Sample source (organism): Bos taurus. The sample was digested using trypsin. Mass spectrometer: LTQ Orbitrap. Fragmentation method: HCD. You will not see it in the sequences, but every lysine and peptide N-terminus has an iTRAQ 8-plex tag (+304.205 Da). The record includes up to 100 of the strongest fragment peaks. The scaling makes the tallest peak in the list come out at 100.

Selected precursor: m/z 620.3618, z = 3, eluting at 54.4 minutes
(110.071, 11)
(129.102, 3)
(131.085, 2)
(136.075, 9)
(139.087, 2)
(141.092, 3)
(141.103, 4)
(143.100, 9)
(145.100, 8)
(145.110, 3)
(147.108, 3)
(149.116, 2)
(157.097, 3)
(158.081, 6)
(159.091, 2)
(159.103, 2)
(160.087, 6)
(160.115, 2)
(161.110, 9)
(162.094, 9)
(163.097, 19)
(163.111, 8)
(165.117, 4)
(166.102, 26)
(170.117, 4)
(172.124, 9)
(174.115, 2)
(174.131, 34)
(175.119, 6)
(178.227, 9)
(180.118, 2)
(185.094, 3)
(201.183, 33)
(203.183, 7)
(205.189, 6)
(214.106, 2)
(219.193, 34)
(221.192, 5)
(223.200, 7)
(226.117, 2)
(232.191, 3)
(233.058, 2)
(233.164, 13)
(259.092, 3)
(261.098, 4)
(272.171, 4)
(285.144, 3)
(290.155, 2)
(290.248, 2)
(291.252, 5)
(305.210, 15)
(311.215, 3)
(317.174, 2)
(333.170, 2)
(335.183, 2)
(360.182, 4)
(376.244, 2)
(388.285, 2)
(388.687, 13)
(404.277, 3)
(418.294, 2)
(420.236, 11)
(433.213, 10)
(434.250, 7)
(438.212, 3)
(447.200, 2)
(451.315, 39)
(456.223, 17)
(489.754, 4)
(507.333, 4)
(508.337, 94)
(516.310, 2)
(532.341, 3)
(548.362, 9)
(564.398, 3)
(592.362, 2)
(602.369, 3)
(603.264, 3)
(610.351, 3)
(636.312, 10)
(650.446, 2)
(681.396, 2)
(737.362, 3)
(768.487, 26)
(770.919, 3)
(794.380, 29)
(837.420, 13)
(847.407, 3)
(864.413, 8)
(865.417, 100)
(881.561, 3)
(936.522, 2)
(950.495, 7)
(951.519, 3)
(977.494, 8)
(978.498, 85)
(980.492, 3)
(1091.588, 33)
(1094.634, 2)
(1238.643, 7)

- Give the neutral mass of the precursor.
  The value is 1858.064 Da, the product of (m/z − 1.00728) and 3.

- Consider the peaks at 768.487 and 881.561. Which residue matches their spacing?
  The observed gap, 113.074, agrees with the residue mass of leucine or isoleucine (L/I), 113.084.

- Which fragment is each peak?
  - cleaved tag, 305.210
- y3++, 311.215
- b1, 420.236
- y1, 451.315
- y2, 508.337
- b3, 636.312
- b4, 737.362
- y4, 768.487
- b5, 794.380
- a6, 837.420
- b6-H2O, 847.407
- b6, 865.417
- y5, 881.561
- b7, 978.498
- b8, 1091.588
- b9, 1238.643

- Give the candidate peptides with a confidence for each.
  DTDTGALLFIGK
Chance of being right: 99%

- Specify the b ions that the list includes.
  b1, b3, b4, b5, b6, b7, b8 and b9.